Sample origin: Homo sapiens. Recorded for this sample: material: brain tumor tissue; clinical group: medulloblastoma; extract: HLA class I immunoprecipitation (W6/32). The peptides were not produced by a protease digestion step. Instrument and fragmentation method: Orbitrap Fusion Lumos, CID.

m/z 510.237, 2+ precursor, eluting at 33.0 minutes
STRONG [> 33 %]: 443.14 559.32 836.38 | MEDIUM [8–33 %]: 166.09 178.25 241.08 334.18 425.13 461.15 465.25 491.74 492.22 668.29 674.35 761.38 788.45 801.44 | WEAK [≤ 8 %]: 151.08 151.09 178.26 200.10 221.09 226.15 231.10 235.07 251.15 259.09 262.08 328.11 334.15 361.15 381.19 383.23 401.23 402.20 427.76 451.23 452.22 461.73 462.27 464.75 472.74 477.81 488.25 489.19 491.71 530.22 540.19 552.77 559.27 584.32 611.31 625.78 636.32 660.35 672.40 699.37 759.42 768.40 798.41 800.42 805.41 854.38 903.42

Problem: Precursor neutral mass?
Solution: 1018.459 Da, the result of (m/z minus 1.00728) times 2.

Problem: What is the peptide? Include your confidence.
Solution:
1. EESDPKPAF, near certain, 99%

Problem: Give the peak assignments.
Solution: 166.09 y1, 226.15 internal-PK, 231.10 a2, 241.08 b2-H2O, 259.09 b2, 328.11 b3-H2O, 334.18 y3, 381.19 y7^2+, 443.14 b4-H2O, 461.15 b4, 462.27 y4, 540.19 b5-H2O, 559.32 y5, 668.29 b6-H2O, 674.35 y6, 761.38 y7, 836.38 b8-H2O, 854.38 b8

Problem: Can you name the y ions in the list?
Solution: y1, y3, y4, y5, y6 and y7.